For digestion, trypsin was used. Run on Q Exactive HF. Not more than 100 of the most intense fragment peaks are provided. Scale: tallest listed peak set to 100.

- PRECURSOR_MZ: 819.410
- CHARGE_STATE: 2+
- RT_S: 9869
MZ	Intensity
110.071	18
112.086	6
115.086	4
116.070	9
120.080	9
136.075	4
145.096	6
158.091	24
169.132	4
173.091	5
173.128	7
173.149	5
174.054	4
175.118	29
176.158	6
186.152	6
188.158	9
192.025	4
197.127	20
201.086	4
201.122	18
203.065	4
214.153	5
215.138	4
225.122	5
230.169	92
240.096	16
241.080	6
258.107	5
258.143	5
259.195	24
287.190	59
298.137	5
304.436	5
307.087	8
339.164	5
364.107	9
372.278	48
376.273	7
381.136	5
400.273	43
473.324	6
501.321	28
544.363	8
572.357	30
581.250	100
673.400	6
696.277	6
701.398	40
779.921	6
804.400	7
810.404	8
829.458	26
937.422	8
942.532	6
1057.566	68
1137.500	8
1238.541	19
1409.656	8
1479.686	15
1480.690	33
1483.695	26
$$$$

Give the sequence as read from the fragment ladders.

The precursor appears at m/z 819.410 with charge 2+; its neutral mass is 1636.805 Da.

y ladder as read from the C-terminus, with water plus a proton (19.018) as the base:
y1 175.118: +156.100 = R
y3 381.136: +206.018 = maybe C(+45.99) + G; order not shown
y5 581.250: +200.114 = maybe L/I + S, or T + V; order not shown
y6 696.277: +115.027 = D
y8 937.422: +241.145 = maybe L/I + Q; order not shown
y10 1137.500: +200.078 = maybe A + E; order not shown
y11 1238.541: +101.041 = T
Spacing between the final y ion and MH+: 399.27 = maybe A + V, or G + L/I, after taking off the terminal +229.16; order not shown

Reading from the N-terminal end, the b series starts at a proton (1.007):
b1 287.190: +286.183 = G with the terminal +229.16
b2 400.273: +113.083 = L/I
b3 501.321: +101.048 = T
b4 572.357: +71.036 = A
b5 701.398: +129.041 = E
b6 829.458: +128.060 = Q
b7 942.532: +113.074 = L/I
b8 1057.566: +115.034 = D

What the steps support is (tmt)-GLTAEQLD[200.114 Da][206.018 Da]R; they leave the rest open. Any L could be I.

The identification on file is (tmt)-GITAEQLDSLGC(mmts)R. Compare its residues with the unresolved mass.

The gap of 200.114 is SL, calculated 200.116.
The gap of 206.018 is GC(mmts), calculated 206.018.
Peptide mass: 1636.812 Da (calculated).

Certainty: very high
What each peak is: 175.12 -> y1+ | 381.14 -> y3+ | 581.25 -> y5+ | 696.28 -> y6+ | 937.42 -> y8+ | 1137.50 -> y10+ | 1238.54 -> y11+ | 287.19 -> b1+ | 400.27 -> b2+ | 501.32 -> b3+ | 572.36 -> b4+ | 701.40 -> b5+ | 829.46 -> b6+ | 942.53 -> b7+ | 1057.57 -> b8+ | 158.09 -> y1-NH3+ | 307.09 -> y2-NH3+ | 364.11 -> y3-NH3+ | 259.20 -> a1+ | 372.28 -> a2+ | 473.32 -> a3+ | 544.36 -> a4+ | 673.40 -> a5+ | 810.40 -> precursor-H2O++ | 145.10 -> int TA-CO | 173.09 -> int TA | 173.13 -> int SL-CO | 197.13 -> int IT-H2O | 201.09 -> int AE | 201.12 -> int SL | 203.07 -> int DS | 215.14 -> int IT | 240.10 -> int EQ-H2O | 258.11 -> int EQ | 258.14 -> int SLG | 112.09 -> imm R-NH3 | 230.17 -> whole tag